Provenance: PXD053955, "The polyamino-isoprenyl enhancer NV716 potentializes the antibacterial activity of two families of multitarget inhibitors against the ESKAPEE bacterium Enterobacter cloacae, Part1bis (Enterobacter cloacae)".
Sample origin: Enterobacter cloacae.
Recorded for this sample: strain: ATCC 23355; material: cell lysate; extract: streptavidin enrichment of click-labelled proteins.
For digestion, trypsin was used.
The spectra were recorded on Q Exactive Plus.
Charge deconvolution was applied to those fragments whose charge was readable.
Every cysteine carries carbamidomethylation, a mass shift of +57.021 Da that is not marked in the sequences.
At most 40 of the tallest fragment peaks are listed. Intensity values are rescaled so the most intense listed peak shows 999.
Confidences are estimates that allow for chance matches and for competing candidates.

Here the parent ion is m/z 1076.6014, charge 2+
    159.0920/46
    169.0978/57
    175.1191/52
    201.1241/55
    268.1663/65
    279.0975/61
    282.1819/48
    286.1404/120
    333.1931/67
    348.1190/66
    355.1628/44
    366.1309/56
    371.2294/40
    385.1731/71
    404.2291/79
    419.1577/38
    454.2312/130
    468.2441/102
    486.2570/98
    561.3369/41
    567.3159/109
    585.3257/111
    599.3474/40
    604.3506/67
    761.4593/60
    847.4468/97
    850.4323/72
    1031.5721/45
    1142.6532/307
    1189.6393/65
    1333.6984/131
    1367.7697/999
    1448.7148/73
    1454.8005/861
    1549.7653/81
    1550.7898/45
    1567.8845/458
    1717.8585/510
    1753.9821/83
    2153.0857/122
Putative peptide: VADISVISPQPANVTVSVLSR, confident
PTMs: none; Elemental formula: C94H162N26O31; Error: -0.8 ppm; Intensity explained: 62%; Backbone bonds with an ion: 10 of 20; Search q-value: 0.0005
Ions assigned:
    159.0920/46 "unknown"
    169.0978/57 "int. PA"
    175.1191/52 "y1"
    201.1241/55 "int. IS"
    268.1663/65 "unknown"
    279.0975/61 "unknown"
    282.1819/48 "unknown"
    286.1404/120 "b3"
    333.1931/67 "unknown"
    348.1190/66 "unknown"
    355.1628/44 "unknown"
    366.1309/56 "unknown"
    371.2294/40 "unknown"
    385.1731/71 "unknown"
    404.2291/79 "unknown"
    419.1577/38 "unknown"
    454.2312/130 "unknown"
    468.2441/102 "b5-H2O"
    486.2570/98 "b5"
    561.3369/41 "y5"
    567.3159/109 "b6-H2O"
    585.3257/111 "b6"
    599.3474/40 "unknown"
    604.3506/67 "unknown"
    761.4593/60 "y7"
    847.4468/97 "unknown"
    850.4323/72 "unknown"
    1031.5721/45 "unknown"
    1142.6532/307 "y11"
    1189.6393/65 "unknown"
    1333.6984/131 "unknown"
    1367.7697/999 "y13"
    1448.7148/73 "unknown"
    1454.8005/861 "y14"
    1549.7653/81 "unknown"
    1550.7898/45 "unknown"
    1567.8845/458 "y15"
    1717.8585/510 "unknown"
    1753.9821/83 "y17"
    2153.0857/122 "unknown"